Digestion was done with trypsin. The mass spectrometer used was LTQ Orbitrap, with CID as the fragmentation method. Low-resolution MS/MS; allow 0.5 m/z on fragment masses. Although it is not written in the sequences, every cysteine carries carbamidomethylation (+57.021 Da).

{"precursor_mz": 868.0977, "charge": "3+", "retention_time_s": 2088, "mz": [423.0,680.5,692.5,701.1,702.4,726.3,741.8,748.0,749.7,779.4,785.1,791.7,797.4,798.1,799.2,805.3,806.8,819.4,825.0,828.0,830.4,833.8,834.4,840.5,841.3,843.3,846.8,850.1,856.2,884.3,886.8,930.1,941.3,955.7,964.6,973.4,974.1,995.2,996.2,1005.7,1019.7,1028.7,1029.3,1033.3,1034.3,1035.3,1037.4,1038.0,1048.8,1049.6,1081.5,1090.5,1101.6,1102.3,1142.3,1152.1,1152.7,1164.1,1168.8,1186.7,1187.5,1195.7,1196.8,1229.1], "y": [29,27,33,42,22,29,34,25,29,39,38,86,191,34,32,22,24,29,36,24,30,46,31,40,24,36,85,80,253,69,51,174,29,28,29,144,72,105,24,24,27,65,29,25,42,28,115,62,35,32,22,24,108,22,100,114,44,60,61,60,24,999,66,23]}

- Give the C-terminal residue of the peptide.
  Lysine, i.e. K.

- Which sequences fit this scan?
  LVSTQQSSSSVDKIM(+15.99)EDASGIFEK
Chance of being right: 0.99

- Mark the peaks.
  680.5 = y6, 797.4 = y22+++, 930.1 = y17++, 973.4 = y18++, 995.2 = y9, 996.2 = y9 isotope, 1037.4 = y19++, 1101.6 = y20++, 1142.3 = y10, 1152.1 = y21++, 1164.1 = b22++, 1195.7 = y22++

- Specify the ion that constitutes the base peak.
  The m/z 1195.7 peak is y22++, meaning the last 22 residues (STQQSSSSVDKIMEDASGIFEK), charge 2+.

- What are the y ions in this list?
  y6, y9, y10, y17, y18, y19, y20, y21 and y22.

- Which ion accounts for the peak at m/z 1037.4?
  The peak at m/z 1037.4 is y19++: the last 19 residues (QSSSSVDKIMEDASGIFEK), charge 2+.